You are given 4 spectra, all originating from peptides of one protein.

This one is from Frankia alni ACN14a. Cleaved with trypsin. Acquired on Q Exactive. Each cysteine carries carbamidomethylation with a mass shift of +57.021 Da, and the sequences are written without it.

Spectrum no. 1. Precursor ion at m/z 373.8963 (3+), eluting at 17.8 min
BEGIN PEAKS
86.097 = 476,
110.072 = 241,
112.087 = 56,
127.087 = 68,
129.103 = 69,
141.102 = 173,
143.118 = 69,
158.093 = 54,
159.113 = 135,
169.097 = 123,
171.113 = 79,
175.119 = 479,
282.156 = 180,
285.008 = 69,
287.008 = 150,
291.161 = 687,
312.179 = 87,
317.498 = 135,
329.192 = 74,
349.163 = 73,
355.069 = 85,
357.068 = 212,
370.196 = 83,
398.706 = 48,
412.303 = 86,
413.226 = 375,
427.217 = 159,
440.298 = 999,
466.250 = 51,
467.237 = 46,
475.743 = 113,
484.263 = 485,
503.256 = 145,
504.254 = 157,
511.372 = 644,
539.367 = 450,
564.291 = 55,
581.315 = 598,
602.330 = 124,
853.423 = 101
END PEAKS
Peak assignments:
b4: 440.298
y5++: 291.161
a5: 511.372
y5: 581.315
y4: 484.263
y1: 175.119
imm(L/I): 86.097
b5: 539.367
y3: 413.226
imm(H): 110.072
y5-H2O++: 282.156
int. PA-CO: 141.102
int. PA: 169.097
y2: 312.179
a4: 412.303
int. LG: 171.113
int. LG-CO: 143.118
b2-NH3++: 127.087
imm(R-NH3): 112.087
y5-NH3: 564.291
y1-NH3: 158.093
y4-H2O: 466.250
y4-NH3: 467.237
Proposed peptide: RILGVPATHR
ID confidence: 0.99

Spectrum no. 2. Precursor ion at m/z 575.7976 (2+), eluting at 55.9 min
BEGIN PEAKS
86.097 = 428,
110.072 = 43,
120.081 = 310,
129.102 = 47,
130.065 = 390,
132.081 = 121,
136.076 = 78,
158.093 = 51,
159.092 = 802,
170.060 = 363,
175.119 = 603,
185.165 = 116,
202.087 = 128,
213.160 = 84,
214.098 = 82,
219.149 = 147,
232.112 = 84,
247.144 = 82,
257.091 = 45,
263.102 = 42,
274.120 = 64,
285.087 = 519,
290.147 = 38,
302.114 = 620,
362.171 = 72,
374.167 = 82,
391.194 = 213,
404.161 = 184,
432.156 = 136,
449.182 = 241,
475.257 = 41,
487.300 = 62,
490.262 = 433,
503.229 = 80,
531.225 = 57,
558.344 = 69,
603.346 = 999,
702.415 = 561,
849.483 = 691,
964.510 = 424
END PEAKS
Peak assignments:
y5: 603.346
imm(W): 159.092
y7: 849.483
b2: 302.114
y1: 175.119
y6: 702.415
y4: 490.262
imm(L/I): 86.097
y8: 964.510
imm(F): 120.081
b3: 449.182
y3: 391.194
int. FV-CO: 219.149
int. VL-CO: 185.165
int. VL: 213.160
y3-NH3: 374.167
int. FV: 247.144
int. DFV: 362.171
a2: 274.120
y1-NH3: 158.093
int. DF: 263.102
int. DFVL: 475.257
y2: 290.147
Proposed peptide: WDFVLVTDR
ID confidence: 0.99

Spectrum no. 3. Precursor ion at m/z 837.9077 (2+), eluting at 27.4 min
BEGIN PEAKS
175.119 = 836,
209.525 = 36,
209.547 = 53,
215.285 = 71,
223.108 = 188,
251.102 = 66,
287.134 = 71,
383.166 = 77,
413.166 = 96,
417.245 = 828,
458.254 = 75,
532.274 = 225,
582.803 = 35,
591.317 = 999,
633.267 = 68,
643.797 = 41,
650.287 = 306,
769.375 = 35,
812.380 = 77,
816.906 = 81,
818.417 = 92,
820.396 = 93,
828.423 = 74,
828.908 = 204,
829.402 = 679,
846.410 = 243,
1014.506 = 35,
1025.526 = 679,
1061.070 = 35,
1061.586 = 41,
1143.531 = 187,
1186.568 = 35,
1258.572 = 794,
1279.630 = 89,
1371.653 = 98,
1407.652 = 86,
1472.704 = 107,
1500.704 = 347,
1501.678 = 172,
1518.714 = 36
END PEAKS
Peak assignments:
y10++: 591.317
y1: 175.119
y3: 417.245
b11: 1258.572
y7: 829.402
y9: 1025.526
b13: 1500.704
b5: 650.287
b7: 846.410
y4: 532.274
parent-H2O++: 828.908
a2: 223.108
b10: 1143.531
a13: 1472.704
b12: 1371.653
int. PAED: 413.166
a7: 818.417
y11-NH3: 1279.630
y7-NH3: 812.380
y2-NH3: 287.134
b5-NH3: 633.267
b2: 251.102
y10-NH3++: 582.803
b9: 1014.506
Proposed peptide: SYQDRPVPAEDLER
ID confidence: 0.99

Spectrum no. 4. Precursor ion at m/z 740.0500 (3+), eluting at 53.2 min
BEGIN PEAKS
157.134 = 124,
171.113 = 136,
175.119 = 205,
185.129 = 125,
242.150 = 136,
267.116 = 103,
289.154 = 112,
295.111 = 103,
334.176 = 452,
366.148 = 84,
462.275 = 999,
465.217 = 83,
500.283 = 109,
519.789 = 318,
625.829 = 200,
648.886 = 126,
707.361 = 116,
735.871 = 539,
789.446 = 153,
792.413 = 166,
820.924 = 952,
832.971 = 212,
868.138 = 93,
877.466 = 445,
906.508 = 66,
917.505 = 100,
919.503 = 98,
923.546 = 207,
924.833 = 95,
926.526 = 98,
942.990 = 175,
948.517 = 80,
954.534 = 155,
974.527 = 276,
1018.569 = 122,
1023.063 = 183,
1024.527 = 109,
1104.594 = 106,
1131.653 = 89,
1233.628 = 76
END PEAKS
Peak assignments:
y8++: 462.275
y15++: 820.924
y13++: 735.871
b3: 334.176
y16++: 877.466
y9++: 519.789
y8: 923.546
y1: 175.119
y11++: 625.829
y17++: 942.990
y14++: 792.413
b2: 171.113
y12++: 707.361
y4: 500.283
y18++: 1024.527
int. YM-CO: 267.116
int. YM: 295.111
int. AYM: 366.148
b4: 465.217
y11-NH3: 1233.628
y8-NH3: 906.508
Proposed peptide: VAYMIGLGYPDDGPLRPVER
ID confidence: 0.99

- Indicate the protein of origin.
  NADH dehydrogenase/NAD(P)H nitroreductase (FRAAL2428, Q0RN18).

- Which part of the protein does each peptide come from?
  SYQDRPVPAEDLER (15-28), WDFVLVTDR (45-53), RILGVPATHR (127-136), VAYMIGLGYPDDGPLRPVER (137-156).

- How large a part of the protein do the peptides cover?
  Residues covered: 53; residues in the protein: 171; coverage: 31%.